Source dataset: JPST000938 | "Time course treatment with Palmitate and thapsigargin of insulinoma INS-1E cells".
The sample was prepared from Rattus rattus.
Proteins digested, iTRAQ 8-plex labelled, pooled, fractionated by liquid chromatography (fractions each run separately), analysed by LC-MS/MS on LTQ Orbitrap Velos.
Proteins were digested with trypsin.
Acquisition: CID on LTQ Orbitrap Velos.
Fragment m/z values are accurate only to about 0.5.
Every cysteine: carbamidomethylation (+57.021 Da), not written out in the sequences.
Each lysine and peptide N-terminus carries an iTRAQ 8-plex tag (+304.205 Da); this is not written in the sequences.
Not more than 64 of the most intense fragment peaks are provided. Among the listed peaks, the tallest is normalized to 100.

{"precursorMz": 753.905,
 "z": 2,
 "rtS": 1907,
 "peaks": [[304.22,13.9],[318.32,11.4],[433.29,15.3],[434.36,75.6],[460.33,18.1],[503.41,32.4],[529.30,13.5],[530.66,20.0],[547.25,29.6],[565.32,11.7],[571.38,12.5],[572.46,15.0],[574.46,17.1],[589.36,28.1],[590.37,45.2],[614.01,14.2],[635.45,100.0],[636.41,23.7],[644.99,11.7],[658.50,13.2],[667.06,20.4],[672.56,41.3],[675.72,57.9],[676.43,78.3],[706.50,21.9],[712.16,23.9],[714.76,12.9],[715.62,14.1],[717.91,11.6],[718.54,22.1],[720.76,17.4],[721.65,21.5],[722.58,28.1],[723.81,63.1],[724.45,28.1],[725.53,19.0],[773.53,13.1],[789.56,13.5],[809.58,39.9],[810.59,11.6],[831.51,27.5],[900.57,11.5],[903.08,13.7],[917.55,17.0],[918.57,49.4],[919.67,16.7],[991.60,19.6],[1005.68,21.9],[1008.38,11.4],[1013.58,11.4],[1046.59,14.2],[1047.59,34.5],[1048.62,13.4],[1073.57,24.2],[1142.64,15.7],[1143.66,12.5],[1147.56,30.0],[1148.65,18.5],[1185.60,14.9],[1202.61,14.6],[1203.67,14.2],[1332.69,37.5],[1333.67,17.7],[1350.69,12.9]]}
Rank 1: ELEIEERER
Confidence: high
Runners-up: none
Molecular formula: C56[13C]7H107N18[15N]O23
Share of listed intensity explained: 38%
Bonds covered: 8 of 8
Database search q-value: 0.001
From protein: Eukaryotic translation initiation factor 3 subunit A (Eif3a, Q1JU68)
Location: 862-870
Precursor neutral mass: 1505.795 Da
Peak annotations:
304.22	y2
434.36	b1
460.33	y3
529.30	b2-18
547.25	b2
571.38	y4-18
589.36	y4
658.50	b3-18
667.06	b8(2+)
676.43	b3
718.54	y5
789.56	b4
831.51	y6
900.57	b5-18
918.57	b5
919.67	b5 M+1
1047.59	b6
1048.62	b6 M+1
1073.57	y8
1185.60	b7-18
1332.69	b8
1333.67	b8 M+1